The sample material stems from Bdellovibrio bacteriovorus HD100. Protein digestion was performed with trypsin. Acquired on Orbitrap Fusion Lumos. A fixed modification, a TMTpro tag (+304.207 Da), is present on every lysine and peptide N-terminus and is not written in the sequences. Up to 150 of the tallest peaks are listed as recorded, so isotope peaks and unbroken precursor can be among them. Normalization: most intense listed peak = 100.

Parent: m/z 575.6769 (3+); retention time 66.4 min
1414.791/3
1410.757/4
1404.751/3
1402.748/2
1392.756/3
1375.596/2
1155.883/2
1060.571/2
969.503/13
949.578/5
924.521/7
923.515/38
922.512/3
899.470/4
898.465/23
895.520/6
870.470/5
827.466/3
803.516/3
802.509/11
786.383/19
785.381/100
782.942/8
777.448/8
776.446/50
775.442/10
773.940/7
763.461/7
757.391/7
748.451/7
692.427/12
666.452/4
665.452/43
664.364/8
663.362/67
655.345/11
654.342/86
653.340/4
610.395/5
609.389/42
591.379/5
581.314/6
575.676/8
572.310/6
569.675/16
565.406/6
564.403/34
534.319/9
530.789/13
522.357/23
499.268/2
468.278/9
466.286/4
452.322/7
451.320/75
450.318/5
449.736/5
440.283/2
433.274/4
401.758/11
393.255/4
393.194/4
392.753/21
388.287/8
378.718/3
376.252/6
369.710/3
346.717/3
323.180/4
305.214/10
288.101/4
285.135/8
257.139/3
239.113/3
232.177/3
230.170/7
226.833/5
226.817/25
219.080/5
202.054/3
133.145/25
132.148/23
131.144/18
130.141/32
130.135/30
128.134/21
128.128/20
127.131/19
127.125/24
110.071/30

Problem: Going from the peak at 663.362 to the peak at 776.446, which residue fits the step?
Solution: Delta = 113.084; match: leucine or isoleucine (L/I) (residue mass 113.084).

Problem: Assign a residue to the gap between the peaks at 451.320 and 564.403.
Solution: Peak-to-peak difference 113.083; matches leucine or isoleucine (L/I), residue mass 113.084.

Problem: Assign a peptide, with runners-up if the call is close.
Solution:
- AGTEIFHTLK (near certain)

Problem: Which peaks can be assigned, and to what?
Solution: 110.07 Imm-H, 127.13 tag reporter, 127.13 tag reporter, 128.13 tag reporter, 128.13 tag reporter, 130.14 tag reporter, 130.14 tag reporter, 131.14 tag reporter, 132.15 tag reporter, 133.15 tag reporter, 239.11 HT internal, 257.14 FH-CO internal, 285.14 FH internal, 305.21 intact tag, 376.25 b1, 392.75 y4-H2O 2+, 393.26 y4-H2O 2+ 13C, 401.76 y4 2+, 433.27 b2, 451.32 y1, 452.32 y1 13C, 466.29 y5-H2O 2+, 499.27 IFHT internal, 530.79 b7 2+, 534.32 b3, 564.40 y2, 565.41 y2 13C, 569.68 prec-H2O 3+, 572.31 b8-H2O 2+, 575.68 prec 3+, 581.31 b8 2+, 663.36 b4, 664.36 b4 13C, 665.45 y3, 666.45 y3 13C, 748.45 a5, 776.45 b5, 777.45 b5 13C, 802.51 y4, 803.52 y4 13C, 895.52 a6, 923.52 b6, 924.52 b6 13C, 949.58 y5, 1060.57 b7